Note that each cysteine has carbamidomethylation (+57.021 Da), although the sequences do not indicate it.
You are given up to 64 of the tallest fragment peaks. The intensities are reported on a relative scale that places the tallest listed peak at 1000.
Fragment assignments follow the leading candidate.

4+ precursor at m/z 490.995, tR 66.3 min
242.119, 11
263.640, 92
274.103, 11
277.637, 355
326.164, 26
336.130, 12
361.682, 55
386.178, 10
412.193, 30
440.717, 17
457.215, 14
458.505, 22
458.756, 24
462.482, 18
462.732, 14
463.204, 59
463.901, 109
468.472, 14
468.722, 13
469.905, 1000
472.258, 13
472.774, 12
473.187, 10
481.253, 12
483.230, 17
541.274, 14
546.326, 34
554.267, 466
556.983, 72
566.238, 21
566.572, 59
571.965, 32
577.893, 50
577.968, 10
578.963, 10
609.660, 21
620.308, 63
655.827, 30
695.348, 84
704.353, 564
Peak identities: 541.274 = y9(2+); 620.308 = y11(2+); 655.827 = y12(2+); 704.353 = y13(2+); 469.905 = y13(3+); 386.178 = b4; 483.230 = b5; 242.119 = b5(2+); 554.267 = b6; 277.637 = b6(2+); 326.164 = b7(2+); 361.682 = b8(2+); 440.717 = b10(2+); 695.348 = y13-H2O(2+)
Best match: GRGDPAPAGTPEADPFLHR
Est. probability: 0.90
PTMs: none
Matched intensity: 78%
Cleavages seen: 6 of 18
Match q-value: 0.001
Protein: Calcium binding protein 1 (Cabp1, D3Z1M4)
Residues: 169-187
Species: Mus musculus
Neutral mass: 1959.951 Da

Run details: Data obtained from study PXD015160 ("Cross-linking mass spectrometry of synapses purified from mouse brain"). Sample from Mus musculus. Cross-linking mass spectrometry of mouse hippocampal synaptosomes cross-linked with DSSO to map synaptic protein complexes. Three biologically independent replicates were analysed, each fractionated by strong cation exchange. Synaptosomes cross-linked with 1 mM DSSO, urea denaturation, DTT/iodoacetamide, Lys-C and trypsin digestion, C18 desalting, SCX fractionation; C18 reversed-phase LC, Orbitrap Fusion CID-MS2-MS3-ETD-MS2. Recorded for this sample: material: hippocampal synaptosomes; treatment: DSSO cross-linking. The protease here was trypsin. Spectra from LTQ Orbitrap, fragmentation method CID.